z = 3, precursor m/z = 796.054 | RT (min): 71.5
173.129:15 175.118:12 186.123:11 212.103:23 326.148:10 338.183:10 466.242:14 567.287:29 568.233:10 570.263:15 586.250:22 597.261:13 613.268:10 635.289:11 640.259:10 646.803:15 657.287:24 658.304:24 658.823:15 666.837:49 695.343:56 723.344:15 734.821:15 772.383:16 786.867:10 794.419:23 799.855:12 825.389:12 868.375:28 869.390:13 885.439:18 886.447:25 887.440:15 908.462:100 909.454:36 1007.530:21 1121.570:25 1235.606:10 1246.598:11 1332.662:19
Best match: SVPTNSADAPNPNNVNVQTQYR, confident, 99%
Share of listed intensity explained: 55% | Bonds covered: 12 of 21 | Source protein: DNA-directed RNA polymerase III subunit RPC2 (RET1, P22276) | Location: 846-867 | Precursor neutral mass: 2385.140 Da | Residues the ladder does not order: S1-A9, P10-N11
Identified fragments: 175.118 [y1+], 212.103 [int. PN], 326.148 [int. NPN], 338.183 [y2+], 466.242 [y3+], 567.287 [y4+], 586.250 [int. PTNSAD], 666.837 [y11++], 695.343 [y5+], 772.383 [y13++], 794.419 [y6+], 825.389 [b9-H2O+], 908.462 [y7+], 1007.530 [y8+], 1121.570 [y9+], 1235.606 [y10+], 1332.662 [y11+]

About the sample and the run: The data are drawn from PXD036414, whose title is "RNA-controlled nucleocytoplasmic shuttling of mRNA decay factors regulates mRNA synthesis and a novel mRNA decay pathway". Taxon: Saccharomyces cerevisiae. The sample: treatment: anti-FLAG pull-down (bait Xrn1-FLAG); extract: SDS-PAGE in-gel tryptic digest. Digestion: trypsin. For these measurements the instrument was Q Exactive and fragmentation was done by HCD.